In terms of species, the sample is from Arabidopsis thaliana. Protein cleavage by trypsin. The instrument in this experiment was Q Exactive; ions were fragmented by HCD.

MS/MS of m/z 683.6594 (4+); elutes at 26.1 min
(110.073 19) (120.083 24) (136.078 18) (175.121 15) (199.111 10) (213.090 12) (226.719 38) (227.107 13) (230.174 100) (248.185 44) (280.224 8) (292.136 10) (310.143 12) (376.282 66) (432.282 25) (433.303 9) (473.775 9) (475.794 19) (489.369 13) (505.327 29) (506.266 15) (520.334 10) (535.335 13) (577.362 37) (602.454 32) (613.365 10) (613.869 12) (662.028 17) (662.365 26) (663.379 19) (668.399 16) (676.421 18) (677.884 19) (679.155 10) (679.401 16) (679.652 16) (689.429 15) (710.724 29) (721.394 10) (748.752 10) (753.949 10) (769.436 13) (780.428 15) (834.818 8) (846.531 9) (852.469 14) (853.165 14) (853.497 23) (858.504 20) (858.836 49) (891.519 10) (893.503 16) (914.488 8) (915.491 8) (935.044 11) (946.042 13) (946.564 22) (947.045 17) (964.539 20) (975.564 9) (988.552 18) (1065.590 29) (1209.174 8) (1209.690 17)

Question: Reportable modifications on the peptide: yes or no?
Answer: Yes, the peptide has a TMT 6/10/11-plex tag on the N-terminus, a TMT 6/10/11-plex tag on K1, a TMT 6/10/11-plex tag on K10 and a TMT 6/10/11-plex tag on K15.

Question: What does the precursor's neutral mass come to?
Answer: Subtract 1.00728 from the m/z and multiply the result by 4: 2730.608 Da.

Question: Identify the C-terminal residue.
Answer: K, lysine.

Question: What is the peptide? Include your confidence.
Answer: (tmt)-K(tmt)FESFQESSK(tmt)EDLIK(tmt) (99%)

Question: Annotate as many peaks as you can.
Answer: {"376.282": "y1+", "489.369": "y2+", "602.454": "y3+", "846.531": "y5+", "689.429": "y8++", "753.949": "y9++", "891.519": "y11++", "935.044": "y12++", "432.282": "b3++", "475.794": "b4++", "613.365": "b6++", "677.884": "b7++", "721.394": "b8++", "1065.590": "b12++", "710.724": "b12+++", "679.155": "precursor-H2O++++", "679.401": "precursor-NH3++++", "120.083": "F immonium", "230.174": "cleaved tag", "613.869": "b6++ isotope", "679.652": "precursor-NH3++++ isotope"}

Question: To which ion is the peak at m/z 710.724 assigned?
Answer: The peak at m/z 710.724 is the ion b12+++, which here means the first 12 residues (KFESFQESSKED), charge 3+.

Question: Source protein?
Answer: Proteasome subunit alpha type-1-B (PAF2, O23712), residues 175 to 189; the same sequence is also encoded elsewhere (other genes: 1).

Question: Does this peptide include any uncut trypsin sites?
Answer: Missed after K1 and K10; count 2.

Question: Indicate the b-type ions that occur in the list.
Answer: b3, b4, b6, b7, b8 and b12.